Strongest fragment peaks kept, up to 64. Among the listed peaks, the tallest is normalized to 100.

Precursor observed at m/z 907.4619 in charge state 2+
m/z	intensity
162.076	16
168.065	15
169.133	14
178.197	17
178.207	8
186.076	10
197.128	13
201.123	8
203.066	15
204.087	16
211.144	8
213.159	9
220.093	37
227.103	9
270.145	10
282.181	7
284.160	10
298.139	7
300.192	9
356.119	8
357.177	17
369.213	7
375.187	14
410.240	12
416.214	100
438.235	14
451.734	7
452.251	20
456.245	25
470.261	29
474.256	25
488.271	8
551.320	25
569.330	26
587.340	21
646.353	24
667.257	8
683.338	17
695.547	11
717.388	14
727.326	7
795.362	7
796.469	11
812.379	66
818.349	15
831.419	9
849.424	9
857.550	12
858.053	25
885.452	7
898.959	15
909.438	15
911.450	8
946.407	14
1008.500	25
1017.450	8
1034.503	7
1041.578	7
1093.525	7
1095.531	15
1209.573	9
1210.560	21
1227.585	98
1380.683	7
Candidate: VISSTVPLAQGSEEPVSN [0.99]
PTMs: none
Calculated monoisotopic mass: 1812.9105 Da
Intensity explained: 48%
Backbone bonds with an ion: 9 of 17
Source protein: Rubredoxin-like domain-containing protein (LOC112279162, A9RGA3)
Observed mass: 1812.909 Da
Residues whose order the peaks leave open: V1-I2, S4-T5, P7-L8, G11-E14, P15-V16, S17-N18
Peak identities:
* 169.133 = int VP-CO
* 197.128 = int VP
* 201.123 = int IS
* 203.066 = y2-NH3
* 211.144 = int PL
* 213.159 = b2
* 220.093 = y2
* 227.103 = int EP
* 282.181 = b3-H2O
* 284.160 = int PVS
* 300.192 = b3
* 369.213 = b4-H2O
* 375.187 = int SSTV
* 410.240 = int PLAQ
* 416.214 = y4
* 470.261 = b5-H2O
* 488.271 = b5
* 569.330 = b6-H2O
* 587.340 = b6
* 818.349 = y8
* 946.407 = y9
* 1017.450 = y10
* 1209.573 = y12-H2O
* 1210.560 = y12-NH3
* 1227.585 = y12

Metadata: The sample was prepared from Physcomitrium patens. The sample: material: gametophore; extract: endogenous peptides. Take into account that no protease digestion was applied to these peptides. The peptide ions were fragmented by HCD; the mass spectrometer was Q Exactive HF.